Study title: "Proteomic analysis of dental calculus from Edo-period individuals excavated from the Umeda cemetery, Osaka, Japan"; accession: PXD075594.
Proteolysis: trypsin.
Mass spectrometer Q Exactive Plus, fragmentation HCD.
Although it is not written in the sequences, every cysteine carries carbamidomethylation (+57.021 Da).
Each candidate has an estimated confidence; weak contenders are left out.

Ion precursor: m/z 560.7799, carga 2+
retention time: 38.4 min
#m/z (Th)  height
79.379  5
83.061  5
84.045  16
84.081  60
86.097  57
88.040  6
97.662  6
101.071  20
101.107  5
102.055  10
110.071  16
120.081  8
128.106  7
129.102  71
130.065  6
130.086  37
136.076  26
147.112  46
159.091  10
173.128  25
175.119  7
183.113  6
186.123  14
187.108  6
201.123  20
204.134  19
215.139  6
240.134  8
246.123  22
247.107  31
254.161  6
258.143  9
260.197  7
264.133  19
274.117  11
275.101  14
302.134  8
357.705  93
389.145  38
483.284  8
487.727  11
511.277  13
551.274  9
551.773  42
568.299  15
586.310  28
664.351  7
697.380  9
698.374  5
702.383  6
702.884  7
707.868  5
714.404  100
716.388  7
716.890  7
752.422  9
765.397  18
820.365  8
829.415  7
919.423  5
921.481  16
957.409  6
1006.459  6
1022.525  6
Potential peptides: {"QYDPRAWGK": 0.99}
Modified residues: none
Calculated mass: 1119.5461 Da
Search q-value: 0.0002
Neutral mass: 1119.545 Da
Identified fragments: 147.11 y1; 204.13 y2; 714.40 y6; 357.71 y6^2; 487.73 b8^2; 129.10 y1-18; 130.09 y1-17; 186.12 y2-18; 187.11 y2-17; 697.38 y6-17; 274.12 b2-18; 275.10 b2-17; 389.15 b3-18; 101.07 a1; 264.13 a2; 551.77 p-18^2; 254.16 internal PR; 511.28 internal PRAW; 568.30 internal PRAWG; 84.05 imm Q-17; 84.08 imm K-17; 88.04 imm D; 101.11 imm K; 136.08 imm Y; 159.09 imm W